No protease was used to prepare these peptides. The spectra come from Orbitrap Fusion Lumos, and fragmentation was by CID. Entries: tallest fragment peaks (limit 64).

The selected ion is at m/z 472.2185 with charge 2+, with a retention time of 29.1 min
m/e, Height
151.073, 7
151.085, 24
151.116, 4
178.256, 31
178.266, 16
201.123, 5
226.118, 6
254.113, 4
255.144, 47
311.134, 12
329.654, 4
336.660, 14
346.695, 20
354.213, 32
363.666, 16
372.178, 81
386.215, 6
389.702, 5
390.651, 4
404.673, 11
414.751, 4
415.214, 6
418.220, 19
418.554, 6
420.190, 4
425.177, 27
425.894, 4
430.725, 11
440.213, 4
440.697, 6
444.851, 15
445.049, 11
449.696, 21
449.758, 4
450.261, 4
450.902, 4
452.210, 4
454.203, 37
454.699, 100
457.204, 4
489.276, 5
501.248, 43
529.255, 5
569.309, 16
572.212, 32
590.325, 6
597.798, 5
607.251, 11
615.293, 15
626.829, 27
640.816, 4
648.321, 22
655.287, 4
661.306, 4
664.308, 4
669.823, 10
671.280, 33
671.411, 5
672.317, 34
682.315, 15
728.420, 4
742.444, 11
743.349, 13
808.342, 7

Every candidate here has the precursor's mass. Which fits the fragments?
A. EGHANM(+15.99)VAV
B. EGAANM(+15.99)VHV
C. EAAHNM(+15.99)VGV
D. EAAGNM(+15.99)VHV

EAAGNM(+15.99)VHV, listed as D.

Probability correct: 0.99
Explained peaks:
  255.144 y2
  354.213 y3
  501.248 y4
  615.293 y5
  672.317 y6
  336.660 y6^2
  743.349 y7
  372.178 y7^2
  655.287 y6-NH3
  363.666 y7-NH3^2
  254.113 b3-H2O
  311.134 b4-H2O
  425.177 b5-H2O
  572.212 b6-H2O
  671.280 b7-H2O
  808.342 b8-H2O
  404.673 b8-H2O^2